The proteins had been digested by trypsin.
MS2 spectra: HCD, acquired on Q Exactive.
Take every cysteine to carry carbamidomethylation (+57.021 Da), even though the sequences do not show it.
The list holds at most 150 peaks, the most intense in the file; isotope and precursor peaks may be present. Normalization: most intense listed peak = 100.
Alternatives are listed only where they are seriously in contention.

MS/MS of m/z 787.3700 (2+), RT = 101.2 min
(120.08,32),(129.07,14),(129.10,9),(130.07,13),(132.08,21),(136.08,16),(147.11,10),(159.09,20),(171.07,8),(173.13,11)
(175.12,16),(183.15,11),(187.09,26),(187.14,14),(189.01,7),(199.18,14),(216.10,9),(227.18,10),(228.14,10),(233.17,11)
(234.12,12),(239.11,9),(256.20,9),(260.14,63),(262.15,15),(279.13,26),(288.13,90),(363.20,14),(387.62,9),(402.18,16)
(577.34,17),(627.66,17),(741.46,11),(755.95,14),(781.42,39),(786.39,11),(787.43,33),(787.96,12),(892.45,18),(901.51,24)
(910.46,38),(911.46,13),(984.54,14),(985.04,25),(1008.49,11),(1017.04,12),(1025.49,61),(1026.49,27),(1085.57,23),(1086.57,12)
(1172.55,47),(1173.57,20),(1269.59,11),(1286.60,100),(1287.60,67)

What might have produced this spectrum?
- TWNFDEGFTLTSR - 0.99

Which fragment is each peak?
1286.60 = y11; 288.13 = b2; 1287.60 = y11 13C; 260.14 = a2; 1025.49 = y9; 1172.55 = y10; 781.42 = y7; 910.46 = y8; 120.08 = imm F; 1026.49 = y9 13C; 159.09 = imm W; 892.45 = y8-H2O; 577.34 = y5; 175.12 = y1; 402.18 = b3; 262.15 = y2; 363.20 = y3; 911.46 = y8 13C

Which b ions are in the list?
b2 and b3.

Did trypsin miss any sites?
Zero missed sites.